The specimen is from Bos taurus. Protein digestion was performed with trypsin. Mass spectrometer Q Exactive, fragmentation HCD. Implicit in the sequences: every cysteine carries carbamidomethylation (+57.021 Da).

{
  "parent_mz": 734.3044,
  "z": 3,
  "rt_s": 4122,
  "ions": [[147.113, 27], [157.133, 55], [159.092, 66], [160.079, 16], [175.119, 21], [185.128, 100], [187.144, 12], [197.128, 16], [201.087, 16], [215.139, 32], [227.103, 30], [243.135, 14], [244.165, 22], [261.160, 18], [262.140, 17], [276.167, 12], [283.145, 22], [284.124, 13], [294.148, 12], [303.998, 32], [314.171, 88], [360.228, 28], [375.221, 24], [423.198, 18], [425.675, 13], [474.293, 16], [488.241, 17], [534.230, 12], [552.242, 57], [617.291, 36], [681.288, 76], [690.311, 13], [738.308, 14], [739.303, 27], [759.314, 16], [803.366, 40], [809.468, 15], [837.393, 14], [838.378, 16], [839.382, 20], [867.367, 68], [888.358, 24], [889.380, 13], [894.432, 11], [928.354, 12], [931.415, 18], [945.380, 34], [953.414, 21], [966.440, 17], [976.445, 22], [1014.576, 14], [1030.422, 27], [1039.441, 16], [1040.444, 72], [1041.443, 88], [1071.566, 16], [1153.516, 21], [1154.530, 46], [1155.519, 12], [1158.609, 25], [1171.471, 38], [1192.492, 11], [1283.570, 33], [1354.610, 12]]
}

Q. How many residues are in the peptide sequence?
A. Length: 17 residues.

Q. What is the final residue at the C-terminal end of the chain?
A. Residue: arginine (R).

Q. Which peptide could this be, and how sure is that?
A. APWM(ox)EQEGPEYWEEM(ox)TR (99%)

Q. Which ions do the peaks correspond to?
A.
159.092  immonium W
175.119  y1
276.167  y2
284.124  internal-EGP
423.198  y3
425.675  y6-NH3^2+
534.230  y4-H2O
552.242  y4
617.291  y5-CH4SO
681.288  y5
759.314  b6
803.366  y6-CH4SO
867.367  y6
888.358  b7
928.354  b8-NH3
945.380  b8
1030.422  y7
1171.471  b10

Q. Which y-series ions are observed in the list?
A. y1, y2, y3, y4, y5, y6 and y7.